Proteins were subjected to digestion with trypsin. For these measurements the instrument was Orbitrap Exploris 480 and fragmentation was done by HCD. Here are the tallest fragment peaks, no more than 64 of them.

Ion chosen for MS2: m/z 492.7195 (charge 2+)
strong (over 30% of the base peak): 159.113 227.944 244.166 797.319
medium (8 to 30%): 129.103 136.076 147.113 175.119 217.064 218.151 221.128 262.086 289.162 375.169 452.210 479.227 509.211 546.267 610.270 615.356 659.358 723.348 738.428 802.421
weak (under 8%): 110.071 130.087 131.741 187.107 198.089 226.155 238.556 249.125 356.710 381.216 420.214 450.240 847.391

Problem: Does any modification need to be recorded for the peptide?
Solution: Yes. Modification list: oxidation on M1 and oxidation on M6.

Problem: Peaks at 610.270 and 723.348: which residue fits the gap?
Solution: Gap: 113.078 | Match: leucine or isoleucine (L/I) | Residue mass: 113.084

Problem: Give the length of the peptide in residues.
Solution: 8 residues long.

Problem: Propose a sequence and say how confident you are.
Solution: M[+15.9949]NLMNM[+15.9949]AK
Confidence: 95%

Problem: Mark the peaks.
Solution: 147.113: y1, 218.151: y2, 479.227: y4, 610.270: y5, 723.348: y6, 262.086: b2, 375.169: b3, 129.103: y1-H2O, 130.087: y1-NH3, 546.267: y5-CH4SO, 659.358: y6-CH4SO, 198.089: b2-CH4SO

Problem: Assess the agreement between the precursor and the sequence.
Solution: m/z (calc) = 492.7192; error = +0.6 ppm.

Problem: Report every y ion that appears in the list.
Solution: y1, y2, y4, y5 and y6.

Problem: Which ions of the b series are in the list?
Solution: b2 and b3.

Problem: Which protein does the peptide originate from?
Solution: Protein RUFY3 (Rufy3, Q9D394, Mus musculus), residues 70 to 77 (shared; other genes: 2).